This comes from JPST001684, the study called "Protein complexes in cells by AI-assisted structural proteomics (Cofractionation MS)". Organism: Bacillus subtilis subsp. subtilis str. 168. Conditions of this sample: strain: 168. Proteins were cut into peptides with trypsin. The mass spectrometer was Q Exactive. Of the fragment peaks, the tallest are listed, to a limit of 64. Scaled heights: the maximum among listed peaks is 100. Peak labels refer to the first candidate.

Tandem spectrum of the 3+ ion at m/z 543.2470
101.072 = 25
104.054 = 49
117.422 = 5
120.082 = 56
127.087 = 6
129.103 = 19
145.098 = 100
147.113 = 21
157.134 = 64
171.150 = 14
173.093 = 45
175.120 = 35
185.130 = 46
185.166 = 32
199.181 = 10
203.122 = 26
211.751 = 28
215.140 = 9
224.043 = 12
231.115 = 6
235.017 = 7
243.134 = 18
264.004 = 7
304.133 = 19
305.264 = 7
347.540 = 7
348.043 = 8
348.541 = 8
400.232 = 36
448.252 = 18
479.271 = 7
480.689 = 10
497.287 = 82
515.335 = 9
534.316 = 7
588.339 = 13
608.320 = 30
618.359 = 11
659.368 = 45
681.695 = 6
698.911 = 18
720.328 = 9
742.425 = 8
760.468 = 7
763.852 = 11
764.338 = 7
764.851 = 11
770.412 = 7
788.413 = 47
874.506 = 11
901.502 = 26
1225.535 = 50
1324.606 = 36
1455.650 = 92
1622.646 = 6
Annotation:
175.120	y1
400.232	y4
497.287	y5
1225.535	y11
1324.606	y12
1455.650	y13
763.852	y14++
173.093	b2
304.133	b3
145.098	a2
203.122	MV-CO internal
231.115	MV internal
101.072	imm Q
104.054	imm M
120.082	imm F
Possible identities: {"TAMVFGQMNEPPGAR and a sodium ion in place of a proton (+21.982 Da), position not fixed by the fragments": 0.90}